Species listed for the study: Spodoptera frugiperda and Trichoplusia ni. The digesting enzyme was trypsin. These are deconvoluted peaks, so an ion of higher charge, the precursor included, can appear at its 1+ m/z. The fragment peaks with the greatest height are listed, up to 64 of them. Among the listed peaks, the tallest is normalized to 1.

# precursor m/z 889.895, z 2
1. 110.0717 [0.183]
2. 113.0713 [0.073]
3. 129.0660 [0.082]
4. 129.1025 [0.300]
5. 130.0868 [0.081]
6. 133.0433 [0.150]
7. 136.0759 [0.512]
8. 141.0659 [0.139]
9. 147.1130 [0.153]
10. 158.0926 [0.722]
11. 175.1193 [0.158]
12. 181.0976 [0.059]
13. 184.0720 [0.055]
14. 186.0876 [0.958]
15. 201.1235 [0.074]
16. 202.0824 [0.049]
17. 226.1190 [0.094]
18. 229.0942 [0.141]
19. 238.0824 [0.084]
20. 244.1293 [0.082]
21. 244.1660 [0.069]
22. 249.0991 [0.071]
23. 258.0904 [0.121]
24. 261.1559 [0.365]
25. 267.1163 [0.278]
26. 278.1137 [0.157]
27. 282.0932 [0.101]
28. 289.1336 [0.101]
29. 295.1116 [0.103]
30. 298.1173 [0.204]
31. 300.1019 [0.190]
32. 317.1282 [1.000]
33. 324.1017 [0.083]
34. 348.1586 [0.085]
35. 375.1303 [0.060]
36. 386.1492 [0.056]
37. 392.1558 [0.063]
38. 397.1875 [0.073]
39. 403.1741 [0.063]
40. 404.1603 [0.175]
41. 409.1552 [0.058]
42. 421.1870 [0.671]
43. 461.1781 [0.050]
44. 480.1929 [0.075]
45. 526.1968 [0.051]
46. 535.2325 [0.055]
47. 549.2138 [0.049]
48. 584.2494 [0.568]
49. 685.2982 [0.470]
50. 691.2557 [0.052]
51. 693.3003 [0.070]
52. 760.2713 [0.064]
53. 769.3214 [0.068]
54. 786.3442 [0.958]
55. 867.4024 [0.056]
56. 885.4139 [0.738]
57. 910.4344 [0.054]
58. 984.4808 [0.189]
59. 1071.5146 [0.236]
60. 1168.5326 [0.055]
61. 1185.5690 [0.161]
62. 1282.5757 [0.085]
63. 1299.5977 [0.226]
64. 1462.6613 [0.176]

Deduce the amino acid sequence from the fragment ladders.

The precursor at m/z 889.895, charge 2+, has a neutral mass of 1777.775 Da.

y series, read from the C-terminus, beginning at water plus a proton (19.018):
y1 147.1130: +128.0952 = K
y2 261.1559: +114.0429 = N
y3 421.1870: +160.0311 = C(+57.02)
y4 584.2494: +163.0624 = Y
y5 685.2982: +101.0488 = T
y6 786.3442: +101.0460 = T
y7 885.4139: +99.0697 = V
y8 984.4808: +99.0669 = V
y9 1071.5146: +87.0338 = S
y11 1299.5977: +228.0831 = perhaps M + P, or N + N (order unknown)
y12 1462.6613: +163.0636 = Y
From the last y ion up to MH+: 316.12 = perhaps C(+57.02) + R (order unknown)

b ladder (N-terminus first), start = proton (1.007):
b2 186.0876: +185.0803 = perhaps A + N, or G + Q (order unknown)
b3 317.1282: +131.0406 = M
b4 480.1929: +163.0647 = Y

Partial sequence: [gap 185.0803]MY[gap 228.0831]SVVTTYC[Carbamidomethyl]NK.

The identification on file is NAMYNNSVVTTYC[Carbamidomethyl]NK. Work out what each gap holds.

- NA: calculated 185.080, observed 185.0803
- NN: calculated 228.086, observed 228.0831
The peptide's calculated mass is 1777.776 Da.

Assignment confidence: very strong, 99%
Ions assigned: 129.1025 -> y1-H2O, 130.0868 -> y1-NH3, 133.0433 -> Imm-C(cam), 136.0759 -> Imm-Y, 147.1130 -> y1, 158.0926 -> a2, 184.0720 -> internal NS-H2O, 186.0876 -> b2, 201.1235 -> internal VT, 202.0824 -> internal NS, 229.0942 -> internal NN, 244.1293 -> y2-NH3, 261.1559 -> y2, 267.1163 -> internal MY-CO, 278.1137 -> internal YN, 289.1336 -> a3, 295.1116 -> internal MY, 300.1019 -> b3-NH3, 317.1282 -> b3, 324.1017 -> internal YC[Carbamidomethyl], 392.1558 -> internal YNN, 403.1741 -> y3-H2O, 404.1603 -> y3-NH3, 409.1552 -> internal MYN, 421.1870 -> y3, 480.1929 -> b4, 526.1968 -> internal TTYC[Carbamidomethyl], 584.2494 -> y4, 685.2982 -> y5, 691.2557 -> b6-NH3, 769.3214 -> y6-NH3, 786.3442 -> y6, 867.4024 -> y7-H2O, 885.4139 -> y7, 984.4808 -> y8, 1071.5146 -> y9, 1168.5326 -> y10-NH3, 1282.5757 -> y11-NH3, 1299.5977 -> y11, 1462.6613 -> y12